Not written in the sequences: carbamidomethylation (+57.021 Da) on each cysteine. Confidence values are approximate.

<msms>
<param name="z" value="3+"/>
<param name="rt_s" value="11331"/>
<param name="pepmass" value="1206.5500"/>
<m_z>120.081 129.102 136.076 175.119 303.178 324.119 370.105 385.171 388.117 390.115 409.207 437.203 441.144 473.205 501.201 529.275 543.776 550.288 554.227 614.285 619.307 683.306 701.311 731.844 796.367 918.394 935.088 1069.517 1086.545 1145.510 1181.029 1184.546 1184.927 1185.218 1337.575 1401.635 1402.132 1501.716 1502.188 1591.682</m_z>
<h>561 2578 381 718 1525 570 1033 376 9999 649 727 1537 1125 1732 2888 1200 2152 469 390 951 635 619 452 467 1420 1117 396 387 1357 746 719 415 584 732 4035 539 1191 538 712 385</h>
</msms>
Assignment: QEMLLSLKPSEAPELDEDEGFGDWSQRPEQR with an M+1 precursor [leaning, 80%]; alternatively Q[Deamidated]EMLLSLKPSEAPELDEDEGFGDWSQRPEQR [doubtful, 10%]
The 1 Da shift has two readings: isotope or deamidation.
Source protein: Lymphocyte-specific protein 1 (LSP1, P33241); Location: 61-91; Protein's organism: Homo sapiens
Peak assignments under the best match: 120.081 [imm. F]; 175.119 [y(1)]; 303.178 [y(2)]; 385.171 [int. PSEA]; 529.275 [y(4)]; 543.776 [y(8)²⁺]; 731.844 [y(12)²⁺]; 796.367 [y(13)²⁺]; 918.394 [y(15)²⁺]; 1069.517 [y(8)-NH3]; 1086.545 [y(8)]; 1145.510 [y(19)²⁺]; 1181.029 [y(20)²⁺]; 1184.546 [y(9)-NH3]; 1337.575 [y(23)²⁺]; 1401.635 [y(24)²⁺]; 1402.132 [y(24)²⁺+i]

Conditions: The sample under study is from Homo sapiens. Sample details: material: peripheral blood mononuclear cells; treatment: inflammatory stimulation plus dexamethasone; extract: nuclear proteins; method: Q Exactive LC-MS/MS. Digestion was done with trypsin. For these spectra the fragmentation method was HCD.